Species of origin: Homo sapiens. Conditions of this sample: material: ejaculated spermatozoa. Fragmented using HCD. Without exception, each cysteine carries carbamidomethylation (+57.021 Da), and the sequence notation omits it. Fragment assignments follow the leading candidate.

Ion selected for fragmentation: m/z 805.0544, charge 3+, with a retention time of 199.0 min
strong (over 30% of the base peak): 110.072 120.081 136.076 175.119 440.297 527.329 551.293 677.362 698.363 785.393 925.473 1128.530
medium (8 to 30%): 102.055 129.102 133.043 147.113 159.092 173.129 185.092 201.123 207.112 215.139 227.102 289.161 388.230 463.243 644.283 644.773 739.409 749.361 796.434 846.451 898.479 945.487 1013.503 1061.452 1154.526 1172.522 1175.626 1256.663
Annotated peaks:
175.119  y1
289.161  y2
388.230  y3
551.293  y4
698.363  y5
785.393  y6
898.479  y7
1013.503  y8
1128.530  y9
440.297  b4
527.329  b5
739.409  b7
796.434  b8
925.473  b9
463.243  b9++
1154.526  b11-H2O
173.129  int(IS-CO)
185.092  int(SP)
201.123  int(IS)
102.055  immonium E
120.081  immonium F
133.043  immonium C(cam)
136.076  immonium Y
Candidate sequences:
1. RAVISPDGECSIDDLSFYVNR (prob. 0.99)
Precursor mass error: +1.4 ppm
Protein: A-kinase anchor protein 4 (AKAP4, Q5JQC9)
Protein positions: 203-223
Species: Homo sapiens
Neutral mass: 2412.141 Da
Order not fixed by the main ion series: R1-I4, P6-D7, C10-I12